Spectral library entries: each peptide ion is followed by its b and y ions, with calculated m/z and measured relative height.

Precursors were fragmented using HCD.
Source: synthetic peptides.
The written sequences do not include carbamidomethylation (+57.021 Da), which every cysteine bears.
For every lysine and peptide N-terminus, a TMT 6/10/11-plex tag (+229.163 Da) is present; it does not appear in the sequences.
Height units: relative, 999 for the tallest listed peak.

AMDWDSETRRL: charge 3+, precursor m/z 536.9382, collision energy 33
132.1019[16] "y1",
273.1795[229] "y4 2+",
288.2030[16] "y2",
301.2073[65] "b1",
381.2169[999] "y6 2+",
432.2478[65] "b2",
438.7303[16] "y7 2+",
531.7700[770] "y8 2+",
547.2748[720] "b3",
654.8037[33] "y10 2+",
661.3058[33] "b9 2+",
733.3541[49] "b4",
761.4265[16] "y6",
848.3810[295] "b5",
1064.4557[16] "b7"

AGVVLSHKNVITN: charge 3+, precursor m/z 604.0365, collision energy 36
133.0608[138] "y1",
234.1084[207] "y2",
301.2073[69] "b1",
358.2288[34] "b2",
447.2740[241] "b7 2+",
457.2972[517] "b3",
556.3656[999] "b4",
625.9029[276] "b8 2+",
669.4497[482] "b5",
682.9244[344] "b9 2+",
732.4586[207] "b10 2+",
756.4817[448] "b6",
789.0006[103] "b11 2+",
917.5618[69] "y6"

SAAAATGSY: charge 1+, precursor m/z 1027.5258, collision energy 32
269.1132[20] "y2",
317.2022[180] "b1",
326.1347[10] "y3",
388.2393[340] "b2",
427.1823[20] "y4",
459.2765[709] "b3",
530.3136[999] "b4",
601.3507[859] "b5",
702.3984[450] "b6",
759.4199[270] "b7",
846.4518[280] "b8"

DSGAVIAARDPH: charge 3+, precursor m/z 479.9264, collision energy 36
156.0768[509] "y1",
253.1295[400] "y2",
345.1971[50] "b1",
432.2292[10] "b2",
489.2506[110] "b3",
524.2576[10] "y4",
535.8114[130] "b9 2+",
560.2878[460] "b4",
593.3249[999] "b10 2+",
595.2947[70] "y5",
641.8513[40] "b11 2+",
659.3562[320] "b5",
666.3318[230] "y6",
772.4402[50] "b6",
779.4158[110] "y7",
843.4774[40] "b7"

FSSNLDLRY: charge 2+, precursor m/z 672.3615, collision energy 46
182.0812[90] "y1",
338.1823[160] "y2",
377.2386[350] "b1",
451.2664[999] "y3",
464.2707[250] "b2",
551.3027[320] "b3",
665.3456[899] "b4",
778.4297[130] "b5",
893.4566[569] "b6"

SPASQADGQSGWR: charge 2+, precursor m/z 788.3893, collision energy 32
175.1190[180] "y1",
317.2022[819] "b1",
361.1983[20] "y2",
418.2197[40] "y3",
485.2921[110] "b3",
505.2518[40] "y4",
572.3242[80] "b4",
630.2918[140] "y12 2+",
633.3104[10] "y5",
690.3318[999] "y6",
700.3827[100] "b5",
771.4199[80] "b6",
805.3588[60] "y7",
876.3959[80] "y8",
886.4468[509] "b7",
943.4683[30] "b8",
1004.4544[40] "y9",
1071.5269[70] "b9",
1091.4865[90] "y10",
1158.5588[30] "b10",
1162.5236[40] "y11",
1215.5803[50] "b11",
1259.5763[500] "y12",
1401.6597[40] "b12"